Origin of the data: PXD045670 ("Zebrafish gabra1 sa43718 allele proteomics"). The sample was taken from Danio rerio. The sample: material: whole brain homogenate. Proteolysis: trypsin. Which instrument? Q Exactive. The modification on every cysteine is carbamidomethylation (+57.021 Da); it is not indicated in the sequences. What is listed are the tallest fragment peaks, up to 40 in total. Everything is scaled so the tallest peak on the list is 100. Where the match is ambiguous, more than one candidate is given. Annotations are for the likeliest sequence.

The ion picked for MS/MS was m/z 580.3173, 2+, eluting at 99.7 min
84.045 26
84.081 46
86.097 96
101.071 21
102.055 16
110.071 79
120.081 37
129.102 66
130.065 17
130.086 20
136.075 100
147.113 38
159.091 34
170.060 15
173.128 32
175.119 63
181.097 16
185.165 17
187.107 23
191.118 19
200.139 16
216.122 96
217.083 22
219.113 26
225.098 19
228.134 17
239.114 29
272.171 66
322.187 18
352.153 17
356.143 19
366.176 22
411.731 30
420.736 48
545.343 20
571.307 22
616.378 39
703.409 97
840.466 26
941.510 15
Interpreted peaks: 86.097 is imm(L/I) | 110.071 is imm(H) | 120.081 is imm(F) | 175.119 is y(1) | 187.107 is SV internal | 191.118 is a(2) | 219.113 is b(2) | 225.098 is HS internal | 239.114 is TH internal | 411.731 is y(8)-18(2+) | 420.736 is y(8)(2+) | 545.343 is y(5) | 571.307 is p-18(2+) | 616.378 is y(6) | 703.409 is y(7) | 840.466 is y(8) | 941.510 is y(9)
ID: FATHSAALSVR (0.99)
PTMs: none
Chemical formula: C51H82N16O15
Monoisotopic mass: 1158.6146 Da
Explained intensity: 48%
Bond coverage: 6 of 10
Neutral mass: 1158.620 Da
Order not shown by the fragments: F1-A2, A7-V10